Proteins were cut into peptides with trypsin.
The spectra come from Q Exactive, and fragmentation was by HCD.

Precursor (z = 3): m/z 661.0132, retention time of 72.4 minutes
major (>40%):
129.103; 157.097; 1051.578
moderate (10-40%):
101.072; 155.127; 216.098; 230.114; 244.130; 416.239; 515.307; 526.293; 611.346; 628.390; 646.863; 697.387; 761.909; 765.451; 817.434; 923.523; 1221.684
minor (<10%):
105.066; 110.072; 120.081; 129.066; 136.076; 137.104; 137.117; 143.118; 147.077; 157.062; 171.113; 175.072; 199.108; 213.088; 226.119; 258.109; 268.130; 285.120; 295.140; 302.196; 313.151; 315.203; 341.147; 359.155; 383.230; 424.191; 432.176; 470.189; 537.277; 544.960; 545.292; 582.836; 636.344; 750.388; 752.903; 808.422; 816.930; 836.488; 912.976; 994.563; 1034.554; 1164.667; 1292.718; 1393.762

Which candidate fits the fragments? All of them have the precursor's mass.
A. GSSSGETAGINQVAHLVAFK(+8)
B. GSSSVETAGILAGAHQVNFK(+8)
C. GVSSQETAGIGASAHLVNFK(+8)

C, that is, GVSSQETAGIGASAHLVNFK(+8).

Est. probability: 99%
Peak annotations: 101.072 is immonium Q; 110.072 is immonium H; 120.081 is immonium F; 129.066 is int. AG; 129.103 is a2; 137.117 is y1-H2O; 143.118 is int. GI-CO; 147.077 is int. SS-CO; 155.127 is y1; 157.062 is int. SS-H2O; 157.097 is b2; 171.113 is int. GI; 175.072 is int. SS; 216.098 is int. SQ; 226.119 is b3-H2O; 230.114 is int. TAG; 244.130 is b3; 258.109 is int. QE; 302.196 is y2; 313.151 is b4-H2O; 341.147 is int. QET-H2O; 359.155 is int. QET; 383.230 is y6 2+; 416.239 is y3; 432.176 is int. SSQE; 515.307 is y4; 526.293 is y10 2+; 582.836 is y11 2+; 611.346 is y12 2+; 628.390 is y5; 646.863 is y13 2+; 697.387 is y14 2+; 752.903 is y15-H2O 2+; 761.909 is y15 2+; 765.451 is y6; 816.930 is y16-H2O 2+; 817.434 is y16-NH3 2+; 836.488 is y7; 912.976 is y18 2+; 923.523 is y8; 994.563 is y9; 1034.554 is y10-NH3; 1051.578 is y10; 1164.667 is y11; 1221.684 is y12; 1292.718 is y13; 1393.762 is y14